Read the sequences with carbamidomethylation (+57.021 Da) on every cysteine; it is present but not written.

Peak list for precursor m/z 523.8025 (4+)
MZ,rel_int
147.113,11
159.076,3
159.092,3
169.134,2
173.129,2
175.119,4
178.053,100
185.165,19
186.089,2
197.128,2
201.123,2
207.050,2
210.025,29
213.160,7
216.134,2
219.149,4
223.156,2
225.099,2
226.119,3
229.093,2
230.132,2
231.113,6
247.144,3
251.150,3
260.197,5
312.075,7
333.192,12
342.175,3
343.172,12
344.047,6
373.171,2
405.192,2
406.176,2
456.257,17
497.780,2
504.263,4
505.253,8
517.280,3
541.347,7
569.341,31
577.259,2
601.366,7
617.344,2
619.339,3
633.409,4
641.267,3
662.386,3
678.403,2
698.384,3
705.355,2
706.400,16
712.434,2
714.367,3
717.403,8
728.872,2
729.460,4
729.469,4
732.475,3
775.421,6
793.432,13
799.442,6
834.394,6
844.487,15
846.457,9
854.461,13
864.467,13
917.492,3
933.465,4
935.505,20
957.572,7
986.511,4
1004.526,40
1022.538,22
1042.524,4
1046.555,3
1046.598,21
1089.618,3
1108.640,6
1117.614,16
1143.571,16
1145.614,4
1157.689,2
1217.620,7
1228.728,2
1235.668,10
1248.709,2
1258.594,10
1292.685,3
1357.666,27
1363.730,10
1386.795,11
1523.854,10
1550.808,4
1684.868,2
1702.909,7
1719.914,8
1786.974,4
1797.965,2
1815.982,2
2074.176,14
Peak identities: y1 (147.113), internal SA (159.076), internal SL-28 (173.129), internal SL (201.123), internal IH-28 (223.156), internal HS (225.099), internal NN (229.093), internal IH (251.150), y2 (260.197), internal NNL (342.175), b3 (343.172), b4 (456.257), a5 (541.347), b5 (569.341), y5 (601.366), a6 (678.403), b6 (706.400), y6-17 (712.434), y6 (729.460), b7-18 (775.421), b7 (793.432), y7 (844.487), b8-18 (846.457), b8 (864.467), b9-18 (917.492), b9 (935.505), y8 (957.572), b10-18 (1004.526), b10 (1022.538), p(2+) (1046.598), b11-18 (1117.614), y10 (1157.689), y11 (1228.728), b12 (1248.709), b13 (1363.730), y13 (1386.795), y14 (1523.854), b16 (1719.914), b17-17 (1815.982)
Leading candidate: RADLIHSAASLLDKNNLLK
Estimated probability: 99%
Modified residues: none
Chemical formula: C91H158N28O28
Backbone bonds with an ion: 15 of 18
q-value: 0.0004
From protein: U5 small nuclear ribonucleoprotein 200 kDa helicase (NEMVEDRAFT_v1g158557, A7RH22)
Location: 953-971
Measured neutral mass: 2091.181 Da
Order taken from the database: R1-D3

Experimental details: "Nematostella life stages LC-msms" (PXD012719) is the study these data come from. Sample species: Nematostella vectensis. The peptides come from proteins digested with trypsin. The experiment used Q Exactive as its mass spectrometer. The peak lists were processed by MaxQuant, which moves fragments of known charge to their 1+ m/z.